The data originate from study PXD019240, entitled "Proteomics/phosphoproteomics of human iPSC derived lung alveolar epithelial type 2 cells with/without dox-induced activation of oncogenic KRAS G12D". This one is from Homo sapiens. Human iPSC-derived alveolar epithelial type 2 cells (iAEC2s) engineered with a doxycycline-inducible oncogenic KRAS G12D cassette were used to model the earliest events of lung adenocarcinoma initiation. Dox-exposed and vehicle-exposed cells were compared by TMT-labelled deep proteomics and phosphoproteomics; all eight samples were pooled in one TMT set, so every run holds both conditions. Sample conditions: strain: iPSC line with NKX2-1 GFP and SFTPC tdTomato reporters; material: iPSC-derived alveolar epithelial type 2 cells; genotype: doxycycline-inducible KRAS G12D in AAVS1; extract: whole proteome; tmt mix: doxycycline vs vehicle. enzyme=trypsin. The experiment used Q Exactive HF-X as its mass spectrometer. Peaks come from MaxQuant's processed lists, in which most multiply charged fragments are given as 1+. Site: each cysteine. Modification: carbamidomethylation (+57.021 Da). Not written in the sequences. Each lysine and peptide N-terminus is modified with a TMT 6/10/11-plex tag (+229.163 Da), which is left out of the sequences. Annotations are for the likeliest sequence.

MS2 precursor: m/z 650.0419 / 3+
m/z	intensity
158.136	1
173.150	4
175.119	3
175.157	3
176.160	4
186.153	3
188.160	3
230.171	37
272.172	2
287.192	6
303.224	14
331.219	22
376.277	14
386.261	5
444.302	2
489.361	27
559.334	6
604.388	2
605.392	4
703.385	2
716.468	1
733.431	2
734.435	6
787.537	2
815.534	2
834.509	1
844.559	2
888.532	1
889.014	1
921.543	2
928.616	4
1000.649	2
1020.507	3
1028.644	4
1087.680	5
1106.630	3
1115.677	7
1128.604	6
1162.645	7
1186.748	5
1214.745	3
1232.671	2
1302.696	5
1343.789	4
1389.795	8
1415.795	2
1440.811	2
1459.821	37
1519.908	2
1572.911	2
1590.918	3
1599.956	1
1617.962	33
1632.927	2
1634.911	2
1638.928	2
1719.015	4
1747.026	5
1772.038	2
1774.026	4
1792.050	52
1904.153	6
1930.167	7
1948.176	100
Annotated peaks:
ion	m/z
y1	175.119
tag ion	230.171
y2	272.172
a1	303.224
b1	331.219
b2	444.302
b3	559.334
b5	703.385
y4	716.468
y5	815.534
y6	928.616
b8	1020.507
b10	1232.671
y11	1389.795
b11-NH3	1572.911
b13	1774.026
Top hit: TLDSGTSEIVKSPR
P(correct): 90%
Formula: C78[13C]8H148N20[15N]2O28
Mass error: -0.2 ppm
Explained intensity: 22%
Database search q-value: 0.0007
From protein: ESF1 homolog (ESF1, Q9H501)
Taxon: Homo sapiens
Measured neutral mass: 1947.104 Da
Order not fixed by the main ion series: S4-G5, T6-E8, K11-S12